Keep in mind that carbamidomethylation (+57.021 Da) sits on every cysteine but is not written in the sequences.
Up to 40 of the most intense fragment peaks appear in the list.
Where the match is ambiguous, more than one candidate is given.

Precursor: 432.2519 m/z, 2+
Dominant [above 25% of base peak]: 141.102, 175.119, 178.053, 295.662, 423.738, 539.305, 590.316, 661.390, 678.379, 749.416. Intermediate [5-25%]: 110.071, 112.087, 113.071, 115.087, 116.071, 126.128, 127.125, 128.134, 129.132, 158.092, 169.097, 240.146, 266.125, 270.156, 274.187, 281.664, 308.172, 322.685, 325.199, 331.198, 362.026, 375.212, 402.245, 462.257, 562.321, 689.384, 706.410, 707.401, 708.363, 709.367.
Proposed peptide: PARHQVR
Estimated confidence: high
Mods: none; Error: +0.8 ppm; Explained intensity: 71%; Bond coverage: 5 of 6; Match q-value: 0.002; Protein's organism: Mus musculus
Annotated peaks: y1 175.119; y6-17 749.416; y4 539.305; p-17^2 423.738; a6 661.390; b5 590.316; y5-17 678.379; a2 141.102; b5^2 295.662; b3 325.199; b6 689.384; immonium H 110.071; immonium R-17 112.087; b4 462.257; y1-17 158.092; b2 169.097; y3 402.245; y4^2 270.156; y2 274.187; y6-17^2 375.212; a5 562.321; HQ internal 266.125; b3-17 308.172

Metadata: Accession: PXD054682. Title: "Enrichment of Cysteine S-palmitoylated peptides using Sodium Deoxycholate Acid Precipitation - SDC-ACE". Species listed for the study: Acyrthosiphon pisum and Mus musculus. Experimental condition: material: tissue membrane protein fraction (pooled TMT mix of six tissues); tmt channels: kidney, heart, brain, liver, brown adipose tissue, white adipose tissue (2 replicates each), tissue mixture; extract: SDC-ACE enriched de-palmitoylated peptides; method: TMTpro labelling, high pH RP fractionation, Orbitrap Exploris 480, HCD; fraction: high pH fraction 03. Digestion of the proteins employed trypsin. The fragments were produced by HCD.